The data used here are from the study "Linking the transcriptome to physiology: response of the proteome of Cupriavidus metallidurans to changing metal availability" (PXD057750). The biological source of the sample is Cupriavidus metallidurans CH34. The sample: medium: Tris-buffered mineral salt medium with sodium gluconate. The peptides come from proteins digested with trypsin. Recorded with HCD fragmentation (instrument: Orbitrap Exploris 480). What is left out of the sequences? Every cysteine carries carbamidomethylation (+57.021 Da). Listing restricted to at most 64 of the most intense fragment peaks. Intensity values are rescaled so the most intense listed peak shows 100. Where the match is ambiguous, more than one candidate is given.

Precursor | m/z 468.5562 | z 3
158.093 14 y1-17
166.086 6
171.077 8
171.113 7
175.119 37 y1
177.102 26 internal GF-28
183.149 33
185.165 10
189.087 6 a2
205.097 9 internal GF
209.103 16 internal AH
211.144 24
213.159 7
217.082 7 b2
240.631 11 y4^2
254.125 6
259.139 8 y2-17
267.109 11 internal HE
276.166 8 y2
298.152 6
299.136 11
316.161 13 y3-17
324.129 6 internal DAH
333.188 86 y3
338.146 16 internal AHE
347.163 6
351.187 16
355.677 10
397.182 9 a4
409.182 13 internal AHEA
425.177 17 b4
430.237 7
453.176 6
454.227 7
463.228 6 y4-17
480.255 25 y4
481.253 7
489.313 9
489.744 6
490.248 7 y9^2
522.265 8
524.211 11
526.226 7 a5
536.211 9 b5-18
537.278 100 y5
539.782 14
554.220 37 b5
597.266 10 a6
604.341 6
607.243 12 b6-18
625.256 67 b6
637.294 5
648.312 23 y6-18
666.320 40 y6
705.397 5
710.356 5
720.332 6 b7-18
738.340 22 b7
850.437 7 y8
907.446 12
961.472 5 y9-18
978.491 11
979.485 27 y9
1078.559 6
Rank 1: TDAHEALEGFGTR (confidence 0.99)
Modified residues: none
Monoisotopic mass: 1402.6477 Da
Error: -0.7 ppm
Matched intensity: 73%
Backbone bonds with an ion: 10 of 12
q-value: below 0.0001
Source protein: Geranyltranstransferase (ispA, Q1LK33)
Protein positions: 266-278
Taxon: Cupriavidus metallidurans